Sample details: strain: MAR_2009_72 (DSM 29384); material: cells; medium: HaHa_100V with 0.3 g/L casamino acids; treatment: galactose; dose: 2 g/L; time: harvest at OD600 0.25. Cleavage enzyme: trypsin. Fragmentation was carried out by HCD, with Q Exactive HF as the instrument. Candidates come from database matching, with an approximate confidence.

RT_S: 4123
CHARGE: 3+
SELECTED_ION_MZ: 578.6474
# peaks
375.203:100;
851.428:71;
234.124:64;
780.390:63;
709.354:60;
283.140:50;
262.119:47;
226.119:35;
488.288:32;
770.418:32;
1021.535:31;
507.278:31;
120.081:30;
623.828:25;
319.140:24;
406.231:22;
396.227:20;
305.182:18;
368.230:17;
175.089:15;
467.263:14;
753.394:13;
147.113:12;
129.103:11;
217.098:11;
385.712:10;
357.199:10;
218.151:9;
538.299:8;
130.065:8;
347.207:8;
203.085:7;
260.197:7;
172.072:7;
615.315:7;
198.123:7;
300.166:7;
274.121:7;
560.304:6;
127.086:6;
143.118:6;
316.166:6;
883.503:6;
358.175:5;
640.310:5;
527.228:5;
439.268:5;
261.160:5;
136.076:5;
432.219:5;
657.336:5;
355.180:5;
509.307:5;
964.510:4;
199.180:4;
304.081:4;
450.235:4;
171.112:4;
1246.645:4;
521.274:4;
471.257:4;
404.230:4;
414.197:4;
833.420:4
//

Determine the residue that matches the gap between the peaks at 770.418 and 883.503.
The residue matching the gap of 113.085 is leucine or isoleucine (L/I), residue mass 113.084.

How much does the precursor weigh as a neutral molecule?
Taking the proton mass 1.00728 off the m/z and then multiplying by 3 gives 1732.920 Da.

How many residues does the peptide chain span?
17 amino acid residues.

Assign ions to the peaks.
147.113 y1 +K, 218.151 y2 +A, 305.182 y3 +S, 406.231 y4 +T, 507.278 y5 +T, 709.354 y7 +MA, 355.180 y7 2+, 780.390 y8 +A, 851.428 y9 +A, 964.510 y10 +L, 1021.535 y11 +G, 1246.645 y13 +PQ, 623.828 y13 2+, 262.119 b2 +NF, 375.203 b3 +L, 488.288 b4 +I, 770.418 b7 +PQG, 883.503 b8 +L, 129.103 y1-H2O, 560.304 y6-H2O, 833.420 y9-H2O, 615.315 y13-NH3 2+, 358.175 b3-NH3, 471.257 b4-NH3, 753.394 b7-NH3, 234.124 a2, 347.207 a3, 143.118 int. GL-CO, 171.112 int. GL, 175.089 int. AM-CO, 198.123 int. PQ-CO, 203.085 int. AM, 226.119 int. PQ, 261.160 int. FL, 274.121 int. AAM, 283.140 int. PQG, 396.227 int. IPQG, 467.263 int. PQGLA, 538.299 int. PQGLAA, 120.081 imm F

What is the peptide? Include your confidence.
NFLIPQGLAAMATTSAK, 0.99

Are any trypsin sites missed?
No missed sites.

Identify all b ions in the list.
b2, b3, b4, b7 and b8.

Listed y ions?
y1, y2, y3, y4, y5, y7, y8, y9, y10, y11 and y13.